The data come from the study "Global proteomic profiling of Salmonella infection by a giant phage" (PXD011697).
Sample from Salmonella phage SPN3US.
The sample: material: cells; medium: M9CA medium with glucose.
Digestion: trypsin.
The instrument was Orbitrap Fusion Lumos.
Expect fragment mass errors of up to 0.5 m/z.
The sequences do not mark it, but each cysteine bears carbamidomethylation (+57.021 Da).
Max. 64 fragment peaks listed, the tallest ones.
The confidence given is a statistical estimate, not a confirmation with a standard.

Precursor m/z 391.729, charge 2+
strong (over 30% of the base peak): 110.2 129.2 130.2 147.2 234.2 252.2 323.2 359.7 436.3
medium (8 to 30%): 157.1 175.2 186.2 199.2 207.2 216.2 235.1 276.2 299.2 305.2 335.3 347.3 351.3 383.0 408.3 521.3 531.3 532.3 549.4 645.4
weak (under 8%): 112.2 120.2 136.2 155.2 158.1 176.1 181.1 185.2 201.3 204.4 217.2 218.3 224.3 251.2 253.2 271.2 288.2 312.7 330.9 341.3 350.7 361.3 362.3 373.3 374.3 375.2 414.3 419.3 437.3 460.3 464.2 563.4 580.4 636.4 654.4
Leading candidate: HNALISK (99%)
Modified residues: none
Calculated mass: 781.4446 Da
Stretches of unproven order: none
Identified fragments: 436.3: b4+ | 129.2: y1-H2O+ | 234.2: y2+ | 252.2: b2+ | 323.2: b3+ | 147.2: y1+ | 216.2: y2-H2O+ | 408.3: a4+ | 549.4: b5+ | 305.2: b3-H2O+ | 347.3: y3+ | 383.0: precursor-H2O++ | 645.4: y6+ | 532.3: b5-NH3+ | 521.3: a5+ | 531.3: y5+ | 419.3: b4-NH3+ | 460.3: y4+ | 636.4: b6+ | 437.3: b4+ isotope